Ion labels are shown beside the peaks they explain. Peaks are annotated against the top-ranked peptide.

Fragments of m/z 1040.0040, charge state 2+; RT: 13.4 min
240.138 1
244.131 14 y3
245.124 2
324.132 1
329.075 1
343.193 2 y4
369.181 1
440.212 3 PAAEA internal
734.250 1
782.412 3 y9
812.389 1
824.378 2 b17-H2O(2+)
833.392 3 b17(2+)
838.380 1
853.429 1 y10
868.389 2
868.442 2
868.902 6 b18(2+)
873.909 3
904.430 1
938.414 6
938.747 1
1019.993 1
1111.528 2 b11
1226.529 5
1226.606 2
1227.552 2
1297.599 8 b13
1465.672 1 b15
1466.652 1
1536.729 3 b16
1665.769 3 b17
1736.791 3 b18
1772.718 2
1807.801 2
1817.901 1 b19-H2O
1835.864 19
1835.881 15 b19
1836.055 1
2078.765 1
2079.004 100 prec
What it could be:
1) IDRPVGDDTAADAPAAEAVPGA, probability 0.90
Formula: C87H139N25O34 | Theoretical neutral mass: 2077.9916 Da | Mass error: +0.9 ppm | Share of listed intensity explained: 73% | Backbone bonds with an ion: 8 of 21 | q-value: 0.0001

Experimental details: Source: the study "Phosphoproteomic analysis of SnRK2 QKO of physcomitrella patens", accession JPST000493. Sample details: organism: Physcomitrella patens. Proteins were digested with trypsin. These spectra were measured on TripleTOF 5600.